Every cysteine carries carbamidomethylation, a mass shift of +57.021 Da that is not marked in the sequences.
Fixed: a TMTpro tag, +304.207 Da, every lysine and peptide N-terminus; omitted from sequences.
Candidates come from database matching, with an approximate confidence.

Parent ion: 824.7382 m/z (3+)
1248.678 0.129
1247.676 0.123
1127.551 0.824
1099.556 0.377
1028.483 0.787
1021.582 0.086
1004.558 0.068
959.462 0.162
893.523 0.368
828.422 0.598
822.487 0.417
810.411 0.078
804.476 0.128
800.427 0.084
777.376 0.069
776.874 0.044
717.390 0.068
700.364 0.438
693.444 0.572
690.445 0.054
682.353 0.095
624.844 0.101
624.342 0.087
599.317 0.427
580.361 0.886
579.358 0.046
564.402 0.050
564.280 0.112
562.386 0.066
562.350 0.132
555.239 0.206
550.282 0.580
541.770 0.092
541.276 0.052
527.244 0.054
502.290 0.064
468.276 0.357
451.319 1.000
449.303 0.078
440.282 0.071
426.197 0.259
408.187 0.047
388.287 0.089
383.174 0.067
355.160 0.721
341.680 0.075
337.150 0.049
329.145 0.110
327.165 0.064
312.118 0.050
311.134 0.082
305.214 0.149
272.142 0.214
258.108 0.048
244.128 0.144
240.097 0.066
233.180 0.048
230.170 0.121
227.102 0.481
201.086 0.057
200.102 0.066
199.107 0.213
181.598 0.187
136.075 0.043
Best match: YMTQMS[+79.9663]VPEQAELEK (prob. 99%)
Calculated monoisotopic mass: 2471.1974 Da
Backbone bonds with an ion: 12 of 14
Source protein: Pericentriolar material 1 protein (Pcm1, Q9R0L6)
Protein positions: 88-102
Observed mass: 2471.193 Da
Stretches of unproven order: S6-V7, P8-E9
Fragment matches: 136.075 -> imm(Y); 199.107 -> int. PE-28; 200.102 -> int. QA; 201.086 -> int. AE; 227.102 -> int. PE; 240.097 -> int. EQ-18; 258.108 -> int. EQ; 305.214 -> tag ion; 311.134 -> int. EQA-18; 329.145 -> int. EQA; 337.150 -> int. PEQ-18; 355.160 -> int. PEQ; 426.197 -> int. PEQA; 440.282 -> a1; 451.319 -> y1; 468.276 -> b1; 502.290 -> y6-18^2; 555.239 -> int. PEQAE; 562.350 -> y2-18; 580.361 -> y2; 599.317 -> b2; 624.342 -> y8^2; 624.844 -> y8^2 iso1; 682.353 -> b3-18; 693.444 -> y3; 700.364 -> b3; 800.427 -> a4; 804.476 -> y4-18; 810.411 -> b4-18; 822.487 -> y4; 828.422 -> b4; 893.523 -> y5; 959.462 -> b5; 1004.558 -> y6-17; 1021.582 -> y6; 1028.483 -> b6-98; 1127.551 -> b7-98; 1247.676 -> y8; 1248.678 -> y8 iso1

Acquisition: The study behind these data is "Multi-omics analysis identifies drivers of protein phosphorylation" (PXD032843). The origin of the sample is Mus musculus. Urea lysis, reduction/alkylation, Lys-C/trypsin digestion, TMT16plex (heart, kidney) or TMT11plex (liver) labelling with pooled reference channel, Fe-NTA phosphopeptide enrichment; nanoLC on Orbitrap Eclipse/Lumos, SPS-MS3, FAIMS. Experimental condition: strain: Collaborative Cross strains (mixed in multiplex); material: heart; treatment: fasted 6 hours; extract: Fe-NTA phosphopeptide enrichment; multiplexed samples: male and female mice of 58 Collaborative Cross strains plus pooled reference. Protease: trypsin. Spectra were acquired by HCD fragmentation.